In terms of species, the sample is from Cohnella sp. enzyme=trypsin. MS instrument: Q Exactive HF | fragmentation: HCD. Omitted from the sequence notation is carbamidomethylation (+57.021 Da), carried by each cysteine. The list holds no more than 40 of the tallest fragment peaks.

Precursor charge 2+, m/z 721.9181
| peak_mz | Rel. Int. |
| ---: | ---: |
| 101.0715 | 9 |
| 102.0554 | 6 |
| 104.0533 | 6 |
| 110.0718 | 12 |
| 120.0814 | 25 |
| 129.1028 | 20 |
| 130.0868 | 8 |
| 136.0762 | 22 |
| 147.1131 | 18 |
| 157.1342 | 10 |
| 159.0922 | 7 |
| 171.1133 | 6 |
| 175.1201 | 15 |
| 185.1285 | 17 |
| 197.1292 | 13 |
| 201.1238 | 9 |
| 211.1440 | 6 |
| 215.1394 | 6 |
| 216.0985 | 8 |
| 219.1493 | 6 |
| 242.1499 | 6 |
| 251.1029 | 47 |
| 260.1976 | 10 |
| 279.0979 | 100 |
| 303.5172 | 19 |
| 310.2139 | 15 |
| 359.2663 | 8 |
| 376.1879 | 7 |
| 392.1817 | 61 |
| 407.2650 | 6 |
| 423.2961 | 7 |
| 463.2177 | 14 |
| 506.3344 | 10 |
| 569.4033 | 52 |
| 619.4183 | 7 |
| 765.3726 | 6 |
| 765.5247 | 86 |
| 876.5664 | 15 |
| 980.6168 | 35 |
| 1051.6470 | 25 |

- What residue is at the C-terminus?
  It is lysine (K).

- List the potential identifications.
  DYLASQPVPIVIK
Assignment confidence: 0.99

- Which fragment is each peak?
  147.1131 y1 +K, 260.1976 y2 +I, 359.2663 y3 +V, 569.4033 y5 +PI, 765.5247 y7 +PV, 980.6168 y9 +SQ, 1051.6470 y10 +A, 279.0979 b2 +DY, 392.1817 b3 +L, 463.2177 b4 +A, 129.1028 y1-H2O, 130.0868 y1-NH3, 251.1029 a2, 157.1342 LA-CO internal, 185.1285 LA internal, 197.1292 PV internal, 211.1440 PI internal, 216.0985 SQ internal, 310.2139 VPI internal, 407.2650 PVPI internal, 423.2961 PIVI internal, 506.3344 PVPIV internal, 619.4183 PVPIVI internal, 101.0715 imm Q, 136.0762 imm Y

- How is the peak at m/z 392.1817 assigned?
  Assignment for m/z 392.1817: b3, i.e. the first 3 residues (DYL), charge 1+.